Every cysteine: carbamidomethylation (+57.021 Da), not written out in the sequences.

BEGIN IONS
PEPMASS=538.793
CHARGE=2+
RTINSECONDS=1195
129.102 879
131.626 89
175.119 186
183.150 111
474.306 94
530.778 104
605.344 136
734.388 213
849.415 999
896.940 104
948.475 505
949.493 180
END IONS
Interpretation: KVDEMVTVR (99%)
Calculated mass: 1075.5696 Da | Intensity explained: 59% | Bond coverage: 6 of 8 | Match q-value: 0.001 | Protein match: GTP cyclohydrolase 1 (folE, P0A6T7) | Precursor neutral mass: 1075.571 Da | Residues the ladder does not order: V6-V8
Peak identities: 849.415: y(7); 948.475: y(8); 734.388: y(6); 175.119: y(1); 605.344: y(5); 474.306: y(4)

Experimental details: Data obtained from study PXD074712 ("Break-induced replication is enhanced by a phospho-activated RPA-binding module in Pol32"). Organisms in this study: Escherichia coli and Saccharomyces cerevisiae. Peptides were produced with trypsin as the protease. Acquired on Orbitrap Exploris 480 with HCD.